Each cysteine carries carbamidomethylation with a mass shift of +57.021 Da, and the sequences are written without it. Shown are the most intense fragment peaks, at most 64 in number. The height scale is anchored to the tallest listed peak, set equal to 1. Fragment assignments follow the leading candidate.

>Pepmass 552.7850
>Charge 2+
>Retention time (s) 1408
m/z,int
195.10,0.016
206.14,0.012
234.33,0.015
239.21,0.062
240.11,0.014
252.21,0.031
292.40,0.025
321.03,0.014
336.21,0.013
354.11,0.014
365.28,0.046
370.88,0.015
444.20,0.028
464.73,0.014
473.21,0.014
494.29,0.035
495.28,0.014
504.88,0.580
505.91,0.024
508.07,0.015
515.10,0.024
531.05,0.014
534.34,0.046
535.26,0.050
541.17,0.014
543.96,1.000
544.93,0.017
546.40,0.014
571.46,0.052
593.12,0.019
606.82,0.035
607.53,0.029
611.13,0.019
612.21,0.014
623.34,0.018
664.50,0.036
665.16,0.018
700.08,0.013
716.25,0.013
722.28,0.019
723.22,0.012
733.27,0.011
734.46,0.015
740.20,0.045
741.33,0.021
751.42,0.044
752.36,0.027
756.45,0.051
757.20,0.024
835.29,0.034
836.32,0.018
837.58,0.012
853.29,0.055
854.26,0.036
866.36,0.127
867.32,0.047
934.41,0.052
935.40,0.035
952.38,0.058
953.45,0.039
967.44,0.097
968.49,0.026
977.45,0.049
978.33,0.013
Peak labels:
252.21  y2+
365.28  y3+
494.29  y4+
751.42  y6+
866.36  y7+
967.44  y8+
740.20  b6+
853.29  b7+
952.38  b8+
835.29  b7-H2O+
934.41  b8-H2O+
543.96  prec-H2O++
495.28  y4+ M+1
741.33  b6+ M+1
752.36  y6+ M+1
854.26  b7+ M+1
867.32  y7+ M+1
953.45  b8+ M+1
968.49  y8+ M+1
Proposed sequence: HTDQEELVK[+6.0201] (prob. 99%)
Modifications: a heavy SILAC label on K9; Formula: C40[13C]6H75N13O18; Calculated mass: 1103.5554 Da; Matched intensity: 54%; Backbone bonds with an ion: 7 of 8; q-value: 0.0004; From protein: Collagen alpha-3(VI) chain (Col6a3, E9PWQ3); Taxon: Mus musculus; Observed mass: 1103.555 Da

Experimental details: The origin of the sample is Mus musculus. The digesting enzyme was trypsin. Which fragmentation method? CID. Expect fragment mass errors of up to 0.5 m/z.